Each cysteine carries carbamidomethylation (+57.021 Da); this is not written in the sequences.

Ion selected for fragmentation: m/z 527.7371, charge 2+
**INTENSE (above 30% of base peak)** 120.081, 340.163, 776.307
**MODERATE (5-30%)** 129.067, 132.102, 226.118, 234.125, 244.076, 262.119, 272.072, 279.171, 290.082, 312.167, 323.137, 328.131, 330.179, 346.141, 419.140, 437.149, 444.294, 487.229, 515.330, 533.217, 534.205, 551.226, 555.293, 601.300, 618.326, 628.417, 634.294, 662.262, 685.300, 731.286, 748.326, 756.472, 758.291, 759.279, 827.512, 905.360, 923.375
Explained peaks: 132.102: y1 +I, 279.171: y2 +F, 618.326: y5 +PQN, 290.082: b2 +EC, 437.149: b3 +F, 534.205: b4 +P, 662.262: b5 +Q, 776.307: b6 +N, 923.375: b7 +F, 601.300: y5-NH3, 272.072: b2-H2O, 419.140: b3-H2O, 758.291: b6-H2O, 759.279: b6-NH3, 905.360: b7-H2O, 226.118: internal PQ, 234.125: internal NF-CO, 262.119: internal NF, 340.163: internal PQN, 487.229: internal FPQN, 533.217: internal CFPQ, 120.081: imm F
Best hit: ECFPQNFI
ID confidence: almost certain
Modifications: only the fixed ones
Error: +0.6 ppm
Bonds covered: 6 of 7
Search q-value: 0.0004
Precursor neutral mass: 1053.460 Da
Order taken from the database: E1-C2

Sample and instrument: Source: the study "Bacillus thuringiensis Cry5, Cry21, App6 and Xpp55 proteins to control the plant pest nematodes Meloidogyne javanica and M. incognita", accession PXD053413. Derived from Bacillus thuringiensis. Digestion of the proteins employed trypsin. The experiment used TripleTOF 6600 as its mass spectrometer.